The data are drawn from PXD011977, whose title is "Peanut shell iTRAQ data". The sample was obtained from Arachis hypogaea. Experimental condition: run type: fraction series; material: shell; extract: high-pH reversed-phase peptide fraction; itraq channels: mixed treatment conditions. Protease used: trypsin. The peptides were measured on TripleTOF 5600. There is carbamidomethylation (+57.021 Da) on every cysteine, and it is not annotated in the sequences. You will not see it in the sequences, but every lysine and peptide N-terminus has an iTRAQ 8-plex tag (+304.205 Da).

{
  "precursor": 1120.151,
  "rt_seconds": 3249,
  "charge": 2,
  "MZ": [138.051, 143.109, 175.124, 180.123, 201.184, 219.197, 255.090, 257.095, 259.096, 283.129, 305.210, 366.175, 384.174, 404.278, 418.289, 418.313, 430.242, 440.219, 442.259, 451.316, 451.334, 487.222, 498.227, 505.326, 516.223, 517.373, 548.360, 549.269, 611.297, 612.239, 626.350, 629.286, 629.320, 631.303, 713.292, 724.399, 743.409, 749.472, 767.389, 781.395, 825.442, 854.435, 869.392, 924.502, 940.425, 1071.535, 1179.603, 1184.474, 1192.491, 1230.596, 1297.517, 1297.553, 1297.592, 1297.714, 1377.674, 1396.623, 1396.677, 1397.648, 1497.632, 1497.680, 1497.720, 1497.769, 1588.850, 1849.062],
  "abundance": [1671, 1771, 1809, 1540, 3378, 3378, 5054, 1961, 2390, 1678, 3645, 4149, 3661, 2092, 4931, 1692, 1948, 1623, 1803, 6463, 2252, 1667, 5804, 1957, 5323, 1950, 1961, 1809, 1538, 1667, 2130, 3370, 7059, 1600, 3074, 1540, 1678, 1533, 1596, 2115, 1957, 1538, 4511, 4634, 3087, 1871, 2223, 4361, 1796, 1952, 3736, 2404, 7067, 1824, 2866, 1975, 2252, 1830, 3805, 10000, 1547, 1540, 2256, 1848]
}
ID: LSYEQFSAFLANIK, high
Modified residues: only the fixed ones
Formula: C91[13C]14H163N23[15N]2O28
Calculated mass: 2238.2510 Da
Explained intensity: 14%
Bond coverage: 6 of 13
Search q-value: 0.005
Observed mass: 2238.287 Da
Order taken from the database: Y3-A8, A11-I13
Interpreted peaks:
- y1, 451.316
- y4, 749.472
- b1, 418.289
- b2, 505.326
- b8, 1230.596
- b9, 1377.674
- y9-NH3, 1297.714
- cleaved tag, 305.210